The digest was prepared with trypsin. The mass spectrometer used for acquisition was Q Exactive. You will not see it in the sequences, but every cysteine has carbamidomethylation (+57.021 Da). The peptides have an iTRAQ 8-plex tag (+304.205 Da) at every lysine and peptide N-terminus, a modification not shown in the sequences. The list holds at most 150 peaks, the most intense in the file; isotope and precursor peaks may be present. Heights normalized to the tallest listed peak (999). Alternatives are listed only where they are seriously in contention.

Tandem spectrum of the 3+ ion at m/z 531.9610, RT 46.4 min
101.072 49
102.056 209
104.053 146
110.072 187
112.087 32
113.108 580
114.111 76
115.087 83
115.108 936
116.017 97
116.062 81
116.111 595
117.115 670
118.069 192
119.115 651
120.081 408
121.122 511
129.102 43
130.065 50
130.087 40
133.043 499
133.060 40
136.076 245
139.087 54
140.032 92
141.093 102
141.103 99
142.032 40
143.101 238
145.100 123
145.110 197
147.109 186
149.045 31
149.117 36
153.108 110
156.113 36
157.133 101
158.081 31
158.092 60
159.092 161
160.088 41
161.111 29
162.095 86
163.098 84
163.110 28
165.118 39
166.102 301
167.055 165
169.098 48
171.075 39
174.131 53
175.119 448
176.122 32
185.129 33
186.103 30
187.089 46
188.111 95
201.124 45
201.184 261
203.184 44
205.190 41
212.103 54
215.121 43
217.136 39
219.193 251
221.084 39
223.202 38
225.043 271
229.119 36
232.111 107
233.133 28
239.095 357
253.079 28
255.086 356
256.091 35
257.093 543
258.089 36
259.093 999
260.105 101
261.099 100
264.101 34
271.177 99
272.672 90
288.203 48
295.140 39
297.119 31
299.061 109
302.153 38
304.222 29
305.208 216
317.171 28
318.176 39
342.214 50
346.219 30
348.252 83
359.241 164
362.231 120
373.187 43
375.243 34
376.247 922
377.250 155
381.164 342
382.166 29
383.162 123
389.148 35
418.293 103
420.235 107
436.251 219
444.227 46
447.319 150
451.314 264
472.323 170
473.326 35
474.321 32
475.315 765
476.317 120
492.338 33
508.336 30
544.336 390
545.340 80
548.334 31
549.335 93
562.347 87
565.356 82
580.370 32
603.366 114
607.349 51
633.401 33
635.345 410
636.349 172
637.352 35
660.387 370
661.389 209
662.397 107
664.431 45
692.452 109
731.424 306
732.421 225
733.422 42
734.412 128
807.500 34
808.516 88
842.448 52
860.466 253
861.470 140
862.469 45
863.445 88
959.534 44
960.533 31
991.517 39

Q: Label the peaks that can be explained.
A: 175.119 y1 +R, 288.203 y2 +L, 359.241 y3 +A, 472.323 y4 +I, 603.366 y5 +M, 660.387 y6 +G, 731.424 y7 +A, 860.466 y8 +E, 959.534 y9 +V, 376.247 b1 +A, 475.315 b2 +V, 635.345 b3 +C, 734.412 b4 +V, 991.517 b7 +EAG, 158.092 y1-NH3, 271.177 y2-NH3, 342.214 y3-NH3, 842.448 y8-H2O, 348.252 a1, 447.319 a2, 607.349 a3, 260.105 internal AGM, 302.153 internal GMI, 373.187 internal AGMI, 389.148 internal CVE, 102.056 imm(E), 104.053 imm(M), 112.087 imm(R-NH3), 133.043 imm(C(cam)), 113.108 reporter ion, 114.111 reporter ion, 115.108 reporter ion, 116.111 reporter ion, 117.115 reporter ion, 119.115 reporter ion, 121.122 reporter ion, 176.122 y1 M+1, 377.250 b1 M+1, 473.326 y4 M+1, 476.317 b2 M+1, 636.349 b3 M+1, 637.352 b3 M+2, 661.389 y6 M+1, 662.397 y6 M+2, 732.421 y7 M+1, 733.422 y7 M+2, 861.470 y8 M+1, 862.469 y8 M+2, 960.533 y9 M+1

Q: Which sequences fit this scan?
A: AVCVEAGMIALR
Confidence: 0.99

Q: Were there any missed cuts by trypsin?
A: None present.

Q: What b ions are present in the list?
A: b1, b2, b3, b4 and b7.

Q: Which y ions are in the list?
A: y1, y2, y3, y4, y5, y6, y7, y8 and y9.